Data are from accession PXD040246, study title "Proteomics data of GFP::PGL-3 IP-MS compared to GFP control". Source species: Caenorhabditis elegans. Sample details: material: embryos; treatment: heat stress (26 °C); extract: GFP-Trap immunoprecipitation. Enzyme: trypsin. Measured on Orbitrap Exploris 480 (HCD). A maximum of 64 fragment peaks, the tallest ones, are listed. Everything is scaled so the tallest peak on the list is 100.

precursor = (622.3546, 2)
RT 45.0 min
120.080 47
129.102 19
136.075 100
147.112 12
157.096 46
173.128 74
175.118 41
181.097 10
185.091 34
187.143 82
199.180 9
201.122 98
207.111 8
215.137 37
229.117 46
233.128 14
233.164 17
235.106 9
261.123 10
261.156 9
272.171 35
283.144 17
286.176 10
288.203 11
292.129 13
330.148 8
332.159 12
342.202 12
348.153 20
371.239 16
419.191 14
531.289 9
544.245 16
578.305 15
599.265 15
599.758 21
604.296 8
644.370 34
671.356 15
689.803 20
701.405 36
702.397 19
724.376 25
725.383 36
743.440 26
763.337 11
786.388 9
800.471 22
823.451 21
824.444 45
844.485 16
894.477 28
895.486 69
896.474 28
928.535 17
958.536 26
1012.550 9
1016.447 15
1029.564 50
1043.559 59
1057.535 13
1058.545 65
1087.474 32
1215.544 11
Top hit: TLANTVLENIR - secure, 99%
Modifications: none
Calculated mass: 1242.6932 Da
Mass error: +1.2 ppm
Intensity explained: 24%
Taxon: Caenorhabditis elegans
Order not fixed by the main ion series: T1-L2, E8-N9
Peak identities:
ion	m/z
y1+	175.118
y2+	288.203
y4+	531.289
y5+	644.370
y6+	743.440
y7+	844.485
y8+	958.536
y9+	1029.564
b2+	215.137
b3+	286.176
y9-NH3+	1012.550
b8-H2O+	824.444
a2+	187.143
internal VLE	342.202